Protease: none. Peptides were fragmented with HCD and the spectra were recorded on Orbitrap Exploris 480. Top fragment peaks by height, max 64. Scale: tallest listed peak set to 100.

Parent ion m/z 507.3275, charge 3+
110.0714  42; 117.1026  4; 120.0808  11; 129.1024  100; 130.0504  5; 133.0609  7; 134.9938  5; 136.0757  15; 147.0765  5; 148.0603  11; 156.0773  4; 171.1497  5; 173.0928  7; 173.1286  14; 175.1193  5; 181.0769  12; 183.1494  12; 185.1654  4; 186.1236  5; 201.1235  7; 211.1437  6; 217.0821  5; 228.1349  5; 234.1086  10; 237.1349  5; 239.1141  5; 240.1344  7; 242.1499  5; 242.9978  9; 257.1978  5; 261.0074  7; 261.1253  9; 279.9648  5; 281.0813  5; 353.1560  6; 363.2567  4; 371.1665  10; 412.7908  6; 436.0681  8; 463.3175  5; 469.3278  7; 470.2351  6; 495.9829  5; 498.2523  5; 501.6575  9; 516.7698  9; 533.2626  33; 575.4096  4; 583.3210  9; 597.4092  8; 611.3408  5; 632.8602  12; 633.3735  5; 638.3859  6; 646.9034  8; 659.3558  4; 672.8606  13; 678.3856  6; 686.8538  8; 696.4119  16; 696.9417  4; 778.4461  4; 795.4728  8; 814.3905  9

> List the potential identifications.
KVLQKKVLIVHTN
Estimated probability: 99%

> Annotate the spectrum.
110.07: imm. H
133.06: y1
211.14: b2-NH3
217.08: y2-NH3
234.11: y2
353.16: y3-H2O
363.26: b6 2+
371.17: y3
412.79: b7 2+
469.33: b8 2+
470.24: y4
501.66: precursor-NH3 3+
575.41: b10 2+
583.32: y5
597.41: b5
638.39: y11-NH3 2+
646.90: y11 2+
678.39: y6-H2O
696.41: y6
778.45: y7-NH3
795.47: y7

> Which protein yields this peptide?
E3 ubiquitin-protein ligase LRSAM1 (LRSAM1, Q6UWE0, Homo sapiens), residues 53 to 65.

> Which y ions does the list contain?
y1, y2, y3, y4, y5, y6, y7 and y11.

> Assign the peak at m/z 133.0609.
Peak at m/z 133.0609, assigned y1: the last residue (N), charge 1+.